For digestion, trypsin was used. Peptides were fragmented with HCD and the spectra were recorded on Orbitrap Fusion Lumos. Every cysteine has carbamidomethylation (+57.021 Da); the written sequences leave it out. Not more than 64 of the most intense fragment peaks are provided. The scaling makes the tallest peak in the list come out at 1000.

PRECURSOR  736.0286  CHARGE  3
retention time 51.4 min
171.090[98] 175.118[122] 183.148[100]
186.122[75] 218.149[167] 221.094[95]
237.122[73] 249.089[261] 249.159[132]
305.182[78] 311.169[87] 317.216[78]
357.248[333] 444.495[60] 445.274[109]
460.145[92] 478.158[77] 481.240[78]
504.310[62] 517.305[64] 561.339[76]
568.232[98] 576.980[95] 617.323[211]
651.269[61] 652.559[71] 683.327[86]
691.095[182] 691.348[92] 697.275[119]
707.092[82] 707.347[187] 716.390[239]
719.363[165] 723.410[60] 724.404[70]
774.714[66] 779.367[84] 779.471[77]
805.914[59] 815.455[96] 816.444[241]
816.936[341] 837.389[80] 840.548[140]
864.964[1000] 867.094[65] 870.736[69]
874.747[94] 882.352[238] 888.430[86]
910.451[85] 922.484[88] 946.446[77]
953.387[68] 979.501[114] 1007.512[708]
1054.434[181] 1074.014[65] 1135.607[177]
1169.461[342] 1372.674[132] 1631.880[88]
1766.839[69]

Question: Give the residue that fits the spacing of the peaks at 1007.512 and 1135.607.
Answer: The gap is 128.095, which matches lysine (K), residue mass 128.095.

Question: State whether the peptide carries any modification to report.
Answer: Yes, namely oxidation on M1 and deamidation on N4.

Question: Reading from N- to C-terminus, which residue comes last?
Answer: K = lysine.

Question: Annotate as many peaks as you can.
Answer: y3 +PLK at 357.248; y4 +F at 504.310; y5 +G at 561.339; y6 +Y at 724.404; y8 +GE at 910.451; y9 +P at 1007.512; y10 +K at 1135.607; y15 at 1631.880; y15^2+ at 816.444; y16^2+ +P at 864.964; y17^2+ +N(deam) at 922.484; y18^2+ +N at 979.501; b2 +M(ox)T at 249.089; b4 +NN(deam) at 478.158; b4-H2O at 460.145; b10-NH3 at 1054.434; a2 at 221.094; int PPSAQ at 481.240

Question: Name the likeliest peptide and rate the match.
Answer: M(ox)TNN(deam)PPSAQIKPGEYGFPLK (confidence 85%); else M(ox)TN(deam)NPPSAQIKPGEYGFPLK (confidence 15%)